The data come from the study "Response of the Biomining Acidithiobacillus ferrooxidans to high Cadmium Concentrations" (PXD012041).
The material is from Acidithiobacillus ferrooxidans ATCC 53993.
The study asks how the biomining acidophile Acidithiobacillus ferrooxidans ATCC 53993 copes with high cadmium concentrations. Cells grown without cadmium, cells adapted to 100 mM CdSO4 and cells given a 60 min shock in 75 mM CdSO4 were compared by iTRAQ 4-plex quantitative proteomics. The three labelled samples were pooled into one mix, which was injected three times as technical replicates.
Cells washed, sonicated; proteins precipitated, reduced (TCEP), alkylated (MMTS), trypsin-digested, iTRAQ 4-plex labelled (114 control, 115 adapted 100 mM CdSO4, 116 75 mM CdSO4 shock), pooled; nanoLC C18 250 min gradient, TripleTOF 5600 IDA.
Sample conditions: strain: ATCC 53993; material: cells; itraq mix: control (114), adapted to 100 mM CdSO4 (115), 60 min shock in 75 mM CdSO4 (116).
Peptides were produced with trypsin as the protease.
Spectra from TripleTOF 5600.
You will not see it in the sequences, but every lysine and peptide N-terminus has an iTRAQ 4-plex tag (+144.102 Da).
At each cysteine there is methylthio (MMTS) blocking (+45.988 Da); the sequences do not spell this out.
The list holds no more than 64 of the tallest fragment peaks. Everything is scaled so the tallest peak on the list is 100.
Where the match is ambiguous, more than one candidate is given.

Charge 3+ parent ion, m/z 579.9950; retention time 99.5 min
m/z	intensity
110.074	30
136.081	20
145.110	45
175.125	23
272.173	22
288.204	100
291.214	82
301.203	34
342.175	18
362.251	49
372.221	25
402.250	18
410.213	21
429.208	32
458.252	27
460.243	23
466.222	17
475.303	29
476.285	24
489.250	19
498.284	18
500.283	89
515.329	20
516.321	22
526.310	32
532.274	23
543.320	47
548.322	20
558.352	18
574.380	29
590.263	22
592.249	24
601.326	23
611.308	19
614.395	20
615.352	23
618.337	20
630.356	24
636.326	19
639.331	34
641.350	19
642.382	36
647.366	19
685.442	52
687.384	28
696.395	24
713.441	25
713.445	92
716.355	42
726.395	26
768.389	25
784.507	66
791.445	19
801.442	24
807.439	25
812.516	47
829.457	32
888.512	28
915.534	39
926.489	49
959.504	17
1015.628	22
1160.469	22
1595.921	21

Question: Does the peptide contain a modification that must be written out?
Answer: No modifications to list.

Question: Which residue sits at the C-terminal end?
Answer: Arginine, written R.

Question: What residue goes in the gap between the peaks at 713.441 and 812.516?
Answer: Taking the difference yields 99.075, in agreement with valine (V), residue mass 99.068.

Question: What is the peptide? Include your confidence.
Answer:
#1 RLEVAVPITDPDLR (prob. 99%)

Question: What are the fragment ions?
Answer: y_2 = 288.204; y_4 = 500.283; y_8 = 926.489; b_6 = 812.516; cleaved tag = 145.110; y_6 = 716.355; y_7 = 829.457; b_3-NH3 = 526.310; b_5 = 713.441; b_3++ = 272.173

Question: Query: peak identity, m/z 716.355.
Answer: Peak m/z 716.355 -> y_6: the last 6 residues (TDPDLR), charge 1+.

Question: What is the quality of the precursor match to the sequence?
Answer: Compared with the calculated m/z (580.0042), the error amounts to -15.8 ppm.

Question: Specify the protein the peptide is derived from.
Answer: Polyphosphate kinase (ppk, B7JBX8), residues 632 to 645.

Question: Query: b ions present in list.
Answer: b3, b5 and b6.